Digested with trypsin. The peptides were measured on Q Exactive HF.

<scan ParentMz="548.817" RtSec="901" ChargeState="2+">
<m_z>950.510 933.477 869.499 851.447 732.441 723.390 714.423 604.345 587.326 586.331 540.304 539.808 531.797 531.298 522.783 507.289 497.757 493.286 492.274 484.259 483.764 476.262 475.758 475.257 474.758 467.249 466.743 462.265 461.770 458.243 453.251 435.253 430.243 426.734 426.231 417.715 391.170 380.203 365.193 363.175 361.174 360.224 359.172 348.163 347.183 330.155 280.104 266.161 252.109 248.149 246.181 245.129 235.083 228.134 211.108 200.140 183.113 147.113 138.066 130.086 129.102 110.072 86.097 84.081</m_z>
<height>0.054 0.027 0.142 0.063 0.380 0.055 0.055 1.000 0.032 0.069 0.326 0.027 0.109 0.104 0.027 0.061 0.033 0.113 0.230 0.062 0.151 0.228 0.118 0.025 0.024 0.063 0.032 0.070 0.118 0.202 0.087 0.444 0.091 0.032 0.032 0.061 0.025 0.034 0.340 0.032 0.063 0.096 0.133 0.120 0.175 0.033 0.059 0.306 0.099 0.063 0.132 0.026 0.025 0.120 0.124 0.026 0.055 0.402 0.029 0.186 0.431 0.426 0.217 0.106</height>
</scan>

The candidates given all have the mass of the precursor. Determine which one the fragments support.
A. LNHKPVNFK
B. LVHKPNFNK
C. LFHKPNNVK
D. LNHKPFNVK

Pick D, LNHKPFNVK.

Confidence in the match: near certain, 99%
Annotation: 604.345 y5, 435.253 y7^2, 129.102 y1-H2O, 110.072 imm(H), 147.113 y1, 732.441 y6, 365.193 b3, 540.304 precursor-NH3^2, 266.161 int(HK), 492.274 y8^2, 476.262 b4-NH3, 86.097 imm(L/I), 458.243 int(PFNV), 130.086 y1-NH3, 347.183 b3-H2O, 483.764 y8-NH3^2, 869.499 y7, 359.172 int(PFN), 246.181 y2, 211.108 b2-NH3, 348.163 b3-NH3, 228.134 b2, 475.758 b8^2, 493.286 b4, 84.081 imm(K-NH3), 252.109 int(NH), 360.224 y3, 851.447 b7, 467.249 b8-NH3^2, 507.289 y4, 417.715 b7-NH3^2, 950.510 b8, 380.203 int(NHK), 426.734 y7-NH3^2, 426.231 b7^2, 539.808 precursor-H2O^2, 200.140 a2, 245.129 int(PF)